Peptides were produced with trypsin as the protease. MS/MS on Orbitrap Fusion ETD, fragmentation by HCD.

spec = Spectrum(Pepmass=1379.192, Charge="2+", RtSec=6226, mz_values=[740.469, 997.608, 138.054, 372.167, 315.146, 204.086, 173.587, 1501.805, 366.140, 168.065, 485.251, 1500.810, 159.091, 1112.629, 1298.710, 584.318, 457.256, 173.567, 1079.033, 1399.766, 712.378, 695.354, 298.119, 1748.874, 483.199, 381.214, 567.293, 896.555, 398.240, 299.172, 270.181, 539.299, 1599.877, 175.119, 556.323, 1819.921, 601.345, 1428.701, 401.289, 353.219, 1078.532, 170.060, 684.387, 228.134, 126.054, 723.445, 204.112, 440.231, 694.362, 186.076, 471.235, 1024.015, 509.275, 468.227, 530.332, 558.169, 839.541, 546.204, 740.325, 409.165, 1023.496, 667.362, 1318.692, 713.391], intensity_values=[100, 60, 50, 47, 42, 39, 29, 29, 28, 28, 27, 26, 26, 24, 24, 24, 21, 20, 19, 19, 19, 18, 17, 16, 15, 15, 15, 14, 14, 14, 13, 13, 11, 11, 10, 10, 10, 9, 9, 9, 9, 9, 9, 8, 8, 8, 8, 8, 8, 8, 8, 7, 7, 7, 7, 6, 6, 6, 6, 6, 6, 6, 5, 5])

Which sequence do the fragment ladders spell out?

Precursor (2+) at m/z 1379.192: neutral mass 2756.369 Da.

y series, read from the C-terminus, starting from water plus a proton (19.018):
y1 175.119: +156.101 = R
y3 401.289: +226.170 = maybe L/I + L/I
y4 530.332: +129.043 = E
y6 740.469: +210.137 = tentatively L/I + P, order unknown
y7 839.541: +99.072 = V
y8 896.555: +57.014 = G
y9 997.608: +101.053 = T
y10 1112.629: +115.021 = D
y11 1298.710: +186.081 = W
y12 1399.766: +101.056 = T
y13 1500.810: +101.044 = T
y14 1599.877: +99.067 = V
y15 1748.874: +148.997 = C(+45.99)
y16 1819.921: +71.047 = A
MH+ - last y ion: 937.46 = an unassigned stretch

The b ions, taken from the N-terminus, build up from a proton (1.007):
b2 315.146: +314.139 = tentatively Q + W, order unknown
b3 372.167: +57.021 = G
b4 485.251: +113.084 = L/I
b5 584.318: +99.067 = V
b6 712.378: +128.060 = Q

Joining the ladders at b 712.378 and y 1819.921: 226.08 = tentatively E + P, order unknown

These singly charged ions give only part of the sequence: (314.139 Da)GLVQ(226.08 Da)AC[Methylthio]VTTWDTGV(210.137 Da)E(226.170 Da)R. Each L may be isoleucine.

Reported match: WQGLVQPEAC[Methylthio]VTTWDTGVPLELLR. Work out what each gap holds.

- WQ: calculated 314.138, observed 314.139
- PE: calculated 226.095, observed 226.08
- PL: calculated 210.137, observed 210.137
- LL: calculated 226.168, observed 226.170
Total: 2756.367 Da calculated, 2756.369 Da from the precursor.

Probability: 99%
Fragment ions: 159.091 is Imm-W, 175.119 is y1+, 228.134 is internal-VQ, 270.181 is internal-GLV, 298.119 is b2-NH3+, 299.172 is internal-QGL, 315.146 is b2+, 372.167 is b3+, 398.240 is internal-QGLV, 401.289 is y3+, 457.256 is a4+, 468.227 is b4-NH3+, 485.251 is b4+, 530.332 is y4+, 546.204 is internal-PEAC[Methylthio]V, 556.323 is a5+, 567.293 is b5-NH3+, 584.318 is b5+, 684.387 is a6+, 694.362 is b6-H2O+, 695.354 is b6-NH3+, 712.378 is b6+, 723.445 is y6-NH3+, 740.469 is y6+, 839.541 is y7+, 896.555 is y8+, 997.608 is y9+, 1023.496 is y18++, 1078.532 is y19-H2O++, 1079.033 is y19-NH3++, 1112.629 is y10+, 1298.710 is y11+, 1399.766 is y12+, 1500.810 is y13+, 1501.805 is y13+ 13C, 1599.877 is y14+, 1748.874 is y15+, 1819.921 is y16+